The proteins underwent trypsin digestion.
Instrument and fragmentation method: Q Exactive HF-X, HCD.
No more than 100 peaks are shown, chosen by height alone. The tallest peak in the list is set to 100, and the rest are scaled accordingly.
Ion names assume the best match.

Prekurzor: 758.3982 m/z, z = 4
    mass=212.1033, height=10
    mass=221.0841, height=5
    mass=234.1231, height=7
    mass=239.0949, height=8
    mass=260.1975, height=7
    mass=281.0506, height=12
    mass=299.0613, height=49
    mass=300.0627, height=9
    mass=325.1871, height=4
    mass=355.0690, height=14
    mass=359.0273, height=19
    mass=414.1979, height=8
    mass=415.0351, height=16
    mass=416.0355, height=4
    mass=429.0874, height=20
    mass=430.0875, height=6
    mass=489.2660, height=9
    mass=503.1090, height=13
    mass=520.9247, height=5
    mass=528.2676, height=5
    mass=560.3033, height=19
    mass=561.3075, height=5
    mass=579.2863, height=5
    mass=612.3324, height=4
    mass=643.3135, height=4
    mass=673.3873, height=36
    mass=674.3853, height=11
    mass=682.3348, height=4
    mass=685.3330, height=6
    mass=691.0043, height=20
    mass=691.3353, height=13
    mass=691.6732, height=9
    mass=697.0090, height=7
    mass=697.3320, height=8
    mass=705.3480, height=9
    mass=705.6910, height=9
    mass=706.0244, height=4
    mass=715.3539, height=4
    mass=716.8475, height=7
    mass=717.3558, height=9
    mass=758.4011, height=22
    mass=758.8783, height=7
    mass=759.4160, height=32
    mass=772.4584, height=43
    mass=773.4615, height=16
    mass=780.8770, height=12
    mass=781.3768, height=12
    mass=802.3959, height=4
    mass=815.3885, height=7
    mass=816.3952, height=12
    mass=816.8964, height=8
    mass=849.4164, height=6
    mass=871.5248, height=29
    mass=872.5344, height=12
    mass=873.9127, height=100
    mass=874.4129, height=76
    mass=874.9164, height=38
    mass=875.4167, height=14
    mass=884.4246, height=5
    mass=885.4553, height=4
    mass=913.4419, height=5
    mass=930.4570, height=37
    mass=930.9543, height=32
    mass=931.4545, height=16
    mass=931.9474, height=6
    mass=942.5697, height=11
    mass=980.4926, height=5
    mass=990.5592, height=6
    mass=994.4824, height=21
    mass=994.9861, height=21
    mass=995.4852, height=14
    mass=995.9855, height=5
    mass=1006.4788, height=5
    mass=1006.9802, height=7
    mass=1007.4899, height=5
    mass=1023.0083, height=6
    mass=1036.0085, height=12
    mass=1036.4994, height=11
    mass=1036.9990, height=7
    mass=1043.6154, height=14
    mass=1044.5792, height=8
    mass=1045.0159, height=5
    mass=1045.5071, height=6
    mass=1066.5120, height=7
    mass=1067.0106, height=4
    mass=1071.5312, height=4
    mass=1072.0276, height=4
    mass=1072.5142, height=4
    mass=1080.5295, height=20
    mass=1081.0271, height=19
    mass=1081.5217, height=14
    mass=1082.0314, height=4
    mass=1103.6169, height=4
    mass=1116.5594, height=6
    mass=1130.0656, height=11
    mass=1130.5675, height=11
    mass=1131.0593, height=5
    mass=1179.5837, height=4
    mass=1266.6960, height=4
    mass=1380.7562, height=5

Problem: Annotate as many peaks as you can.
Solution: 260.1975 y2; 489.2660 y4; 560.3033 y5; 673.3873 y6; 772.4584 y7; 871.5248 y8; 942.5697 y9; 1043.6154 y10; 528.2676 b4; 815.3885 b7; 579.2863 b9(2+); 643.3135 b10(2+); 716.8475 b11(2+); 780.8770 b12(2+); 520.9247 b12(3+); 816.3952 b13(2+); 873.9127 b14(2+); 930.4570 b15(2+); 994.4824 b16(2+); 1045.0159 b17(2+); 697.0090 b17(3+); 1080.5295 b18(2+); 1130.0656 b19(2+); 1179.5837 b20(2+); 1036.0085 b17-H2O(2+); 1071.5312 b18-H2O(2+); 758.4011 parent(4+); 414.1979 internal IAND; 561.3075 y5 13C; 674.3853 y6 13C; 717.3558 b11(2+) 13C; 773.4615 y7 13C; 781.3768 b12(2+) 13C; 816.8964 b13(2+) 13C; 872.5344 y8 13C; 874.4129 b14(2+) 13C; 874.9164 b14(2+) 13C2; 875.4167 b14(2+) 13C3; 930.9543 b15(2+) 13C; 931.4545 b15(2+) 13C2; 994.9861 b16(2+) 13C; 995.4852 b16(2+) 13C2; 995.9855 b16(2+) 13C3; 1072.0276 b18-H2O(2+) 13C; 1081.0271 b18(2+) 13C; 1081.5217 b18(2+) 13C2; 1082.0314 b18(2+) 13C3; 1130.5675 b19(2+) 13C; 1131.0593 b19(2+) 13C2

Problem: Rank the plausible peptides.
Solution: LREESAEWRQFQADLQTAVVIANDIK (99%)

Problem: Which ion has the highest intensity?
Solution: You are looking at b14(2+) at m/z 873.9127, which corresponds to the first 14 residues (LREESAEWRQFQAD), charge 2+.

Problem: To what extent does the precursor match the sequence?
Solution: Taking 758.3965 as the calculated m/z, the error equals +2.2 ppm.

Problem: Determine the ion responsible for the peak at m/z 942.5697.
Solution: The ion y9 accounts for m/z 942.5697: the last 9 residues (AVVIANDIK), charge 1+.